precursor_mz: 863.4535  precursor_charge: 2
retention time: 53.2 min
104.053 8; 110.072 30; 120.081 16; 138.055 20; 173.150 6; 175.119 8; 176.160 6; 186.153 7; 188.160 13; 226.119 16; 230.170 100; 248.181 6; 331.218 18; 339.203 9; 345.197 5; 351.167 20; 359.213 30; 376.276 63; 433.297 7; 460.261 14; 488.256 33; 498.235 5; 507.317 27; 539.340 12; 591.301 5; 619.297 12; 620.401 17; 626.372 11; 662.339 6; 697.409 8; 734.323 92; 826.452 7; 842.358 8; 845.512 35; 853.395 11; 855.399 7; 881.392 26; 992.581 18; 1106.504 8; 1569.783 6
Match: [+229.1629]-EEMDFPQLMK[+229.1629]
Reliability: 99%
Other contenders: -
Elemental formula: C71[13C]8H126N14[15N]2O22S2 | Precursor error: +2.4 ppm | Bond coverage: 8 of 9 | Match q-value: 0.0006 | Source protein: Eukaryotic translation initiation factor 3 subunit D (Eif3d, O70194) | Residues: 172-181 | Protein's organism: Mus musculus | Observed mass: 1724.892 Da
Fragment matches:
- 230.170: whole tag
- 734.323: b4
- 376.276: y1
- 845.512: y5
- 488.256: b2
- 359.213: b1
- 507.317: y2
- 881.392: b5
- 992.581: y6
- 331.218: a1
- 620.401: y3
- 226.119: internal-PQ
- 120.081: Imm-F
- 460.261: a2
- 619.297: b3
- 853.395: a5
- 339.203: internal-PQL
- 1106.504: b7
- 104.053: Imm-M
- 591.301: a3

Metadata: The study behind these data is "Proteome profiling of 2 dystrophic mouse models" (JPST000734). Organism(s): Mus musculus. Recorded for this sample: strain: C57BL/6 background; material: tibialis anterior muscle; health: mixed: healthy and Duchenne muscular dystrophy models; multiplexed genotypes: wild type, mdx, mdx52 (3 mice each); fraction: IEF fraction 23. Proteins were digested with trypsin. Note that the data were acquired on Q Exactive with HCD fragmentation.